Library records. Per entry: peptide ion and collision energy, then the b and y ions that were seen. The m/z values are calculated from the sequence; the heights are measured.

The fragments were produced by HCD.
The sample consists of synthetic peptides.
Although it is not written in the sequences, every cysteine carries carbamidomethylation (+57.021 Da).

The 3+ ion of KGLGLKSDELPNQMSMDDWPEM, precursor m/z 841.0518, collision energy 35
ion 150.058: 16 y1
ion 186.124: 2 b2
ion 279.101: 10 y2
ion 299.208: 5 b3
ion 356.229: 4 b4
ion 376.154: 100 y3
ion 464.759: 1 b9²⁺
ion 469.313: 11 b5
ion 521.301: 5 b10²⁺
ion 562.233: 4 y4
ion 569.827: 2 b11²⁺
ion 597.408: 4 b6
ion 626.848: 3 b12²⁺
ion 690.878: 13 b13²⁺
ion 756.398: 7 b14²⁺
ion 799.467: 3 b8
ion 799.914: 5 b15²⁺
ion 922.948: 2 b17²⁺
ion 928.510: 6 b9
ion 980.461: 11 b18²⁺
ion 1041.594: 24 b10
ion 1073.501: 2 b19²⁺
ion 1252.690: 3 b12
ion 1380.748: 2 b13

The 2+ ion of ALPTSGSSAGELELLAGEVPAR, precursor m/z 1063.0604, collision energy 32
ion 175.119: 22 y1
ion 185.128: 7 b2
ion 343.209: 100 y3
ion 442.277: 59 y4
ion 571.320: 7 y5
ion 628.341: 64 y6
ion 699.378: 82 y7
ion 812.462: 58 y8
ion 925.547: 51 y9
ion 971.000: 55 y20²⁺
ion 1054.589: 59 y10
ion 1167.673: 51 y11
ion 1296.716: 19 y12
ion 1313.658: 10 b14
ion 1353.737: 100 y13
ion 1424.774: 43 y14
ion 1511.806: 35 y15
ion 1598.838: 22 y16
ion 1655.860: 27 y17
ion 1742.892: 23 y18
ion 1843.940: 12 y19

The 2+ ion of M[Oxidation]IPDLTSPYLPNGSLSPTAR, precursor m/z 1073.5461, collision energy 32
ion 175.119: 7 y1
ion 261.127: 17 b2
ion 358.180: 3 b3
ion 444.257: 14 y4
ion 473.206: 10 b4
ion 531.289: 9 y5
ion 556.807: 2 y11²⁺
ion 586.291: 7 b5
ion 644.373: 3 y6
ion 686.865: 2 y13²⁺
ion 687.338: 5 b6
ion 731.405: 2 y7
ion 774.370: 7 b7
ion 788.426: 6 y8
ion 902.469: 3 y9
ion 943.486: 8 y18²⁺
ion 999.522: 100 y10
ion 1034.486: 2 b9
ion 1112.606: 16 y11
ion 1275.669: 5 y12
ion 1372.722: 81 y13
ion 1459.754: 34 y14
ion 1560.802: 22 y15
ion 1673.886: 4 y16
ion 1788.913: 2 y17
ion 1885.965: 10 y18

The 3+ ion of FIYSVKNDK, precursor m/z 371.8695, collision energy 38
ion 147.113: 27 y1
ion 252.642: 1 y4²⁺
ion 261.160: 7 b2
ion 262.140: 31 y2
ion 302.177: 3 y5²⁺
ion 345.693: 9 y6²⁺
ion 376.183: 100 y3
ion 424.223: 1 b3
ion 427.224: 4 y7²⁺
ion 504.278: 55 y4
ion 603.346: 16 y5
ion 690.378: 32 y6
ion 853.441: 7 y7

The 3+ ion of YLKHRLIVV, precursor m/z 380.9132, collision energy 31
ion 118.086: 96 y1
ion 217.155: 23 y2
ion 277.155: 26 b2
ion 349.708: 77 b5²⁺
ion 406.250: 100 b6²⁺
ion 432.793: 8 y7²⁺
ion 462.793: 86 b7²⁺
ion 512.327: 22 b8²⁺
ion 599.424: 6 y5
ion 698.410: 22 b5
ion 736.483: 27 y6
ion 811.494: 35 b6
ion 924.578: 17 b7

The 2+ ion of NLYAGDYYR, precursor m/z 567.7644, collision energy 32
ion 175.119: 7 y1
ion 228.134: 29 b2
ion 338.182: 2 y2
ion 372.669: 1 y6²⁺
ion 391.198: 21 b3
ion 454.201: 1 y7²⁺
ion 462.235: 1 b4
ion 501.246: 24 y3
ion 616.273: 3 y4
ion 673.294: 36 y5
ion 744.331: 68 y6
ion 907.394: 100 y7
ion 1020.479: 1 y8

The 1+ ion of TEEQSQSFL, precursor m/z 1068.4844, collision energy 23
ion 360.140: 9 b3
ion 366.202: 5 y3
ion 488.199: 38 b4
ion 494.261: 24 y4
ion 575.231: 36 b5
ion 581.293: 32 y5
ion 703.289: 90 b6
ion 709.352: 27 y6
ion 790.321: 100 b7
ion 838.394: 32 y7
ion 937.390: 98 b8